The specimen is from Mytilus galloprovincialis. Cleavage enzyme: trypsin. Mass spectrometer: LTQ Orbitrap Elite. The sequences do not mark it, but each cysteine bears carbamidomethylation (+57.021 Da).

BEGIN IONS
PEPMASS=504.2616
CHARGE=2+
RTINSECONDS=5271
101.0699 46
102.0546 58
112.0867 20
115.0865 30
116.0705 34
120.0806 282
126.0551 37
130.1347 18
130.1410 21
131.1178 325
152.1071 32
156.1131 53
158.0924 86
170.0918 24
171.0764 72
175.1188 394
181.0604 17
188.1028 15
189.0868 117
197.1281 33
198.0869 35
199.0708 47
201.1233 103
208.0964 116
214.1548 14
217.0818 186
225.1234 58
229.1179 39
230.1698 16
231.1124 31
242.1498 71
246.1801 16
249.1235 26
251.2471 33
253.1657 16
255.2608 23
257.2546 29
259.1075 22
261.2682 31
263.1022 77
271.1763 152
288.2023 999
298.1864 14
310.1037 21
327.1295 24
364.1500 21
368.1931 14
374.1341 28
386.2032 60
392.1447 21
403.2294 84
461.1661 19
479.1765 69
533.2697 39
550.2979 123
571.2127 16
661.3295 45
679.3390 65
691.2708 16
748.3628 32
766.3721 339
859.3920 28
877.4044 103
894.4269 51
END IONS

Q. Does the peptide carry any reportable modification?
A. The answer is no.

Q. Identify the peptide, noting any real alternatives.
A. LQSEFDLR, 99%

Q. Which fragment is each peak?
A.
  288.2023 y2
  175.1188 y1
  766.3721 y6
  120.0806 imm(F)
  217.0818 int(SE)
  271.1763 y2-NH3
  550.2979 y4
  189.0868 int(SE-CO)
  201.1233 int(DL-CO)
  877.4044 y7-NH3
  158.0924 y1-NH3
  403.2294 y3
  263.1022 int(FD)
  242.1498 b2
  479.1765 int(SEFD)
  679.3390 y5
  386.2032 y3-NH3
  225.1234 b2-NH3
  102.0546 imm(E)
  894.4269 y7
  199.0708 int(SE-H2O)
  101.0699 imm(Q)
  661.3295 y5-H2O
  229.1179 int(DL)
  533.2697 y4-NH3
  748.3628 y6-H2O
  374.1341 int(EFD-H2O)
  392.1447 int(EFD)
  364.1500 int(SEF)
  112.0867 imm(R-NH3)
  214.1548 a2

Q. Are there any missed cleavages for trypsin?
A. It has none.

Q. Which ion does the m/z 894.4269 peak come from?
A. Peak at m/z 894.4269, assigned y7: the last 7 residues (QSEFDLR), charge 1+.